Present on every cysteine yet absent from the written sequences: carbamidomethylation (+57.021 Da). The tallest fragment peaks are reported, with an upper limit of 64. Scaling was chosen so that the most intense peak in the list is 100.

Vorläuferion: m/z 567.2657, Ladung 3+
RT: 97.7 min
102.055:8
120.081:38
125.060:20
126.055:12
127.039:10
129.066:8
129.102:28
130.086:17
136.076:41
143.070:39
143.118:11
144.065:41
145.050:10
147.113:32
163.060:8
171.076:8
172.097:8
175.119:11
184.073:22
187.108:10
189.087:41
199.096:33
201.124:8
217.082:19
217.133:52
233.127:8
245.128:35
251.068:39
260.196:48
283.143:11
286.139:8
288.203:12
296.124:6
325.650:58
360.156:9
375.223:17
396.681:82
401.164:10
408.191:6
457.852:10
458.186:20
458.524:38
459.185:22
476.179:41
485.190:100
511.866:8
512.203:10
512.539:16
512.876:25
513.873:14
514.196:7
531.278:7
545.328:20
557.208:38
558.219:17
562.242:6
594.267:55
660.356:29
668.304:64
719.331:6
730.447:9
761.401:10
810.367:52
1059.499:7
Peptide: DTPFYGGSNTN[Deamidated]GIDIK (90%)
Modifications: deamidation on N11 | Error: +0.9 ppm | Matched intensity: 25% | Precursor neutral mass: 1698.775 Da | Stretches of unproven order: D1-T2, P3-N9, G12-I13
Explained peaks: y2 260.196 | a2 189.087 | immonium Y 136.076 | immonium F 120.081 | y1 147.113 | y6 660.356 | y1-H2O 129.102 | y5 545.328 | b2 217.082 | y1-NH3 130.086 | y3 375.223 | N[Deamidated]GID internal 401.164 | y7 761.401 | a3 286.139 | y11-NH3 1059.499 | b3-H2O 296.124 | PFY internal 408.191

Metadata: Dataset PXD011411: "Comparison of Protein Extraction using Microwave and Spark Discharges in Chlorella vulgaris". This one is from Chlorella vulgaris. The sample: material: whole cells; treatment: spark discharge; extract: pellet; time: directly processed. Enzymatic digestion was performed using trypsin. Precursors were fragmented using HCD; instrument: Q Exactive.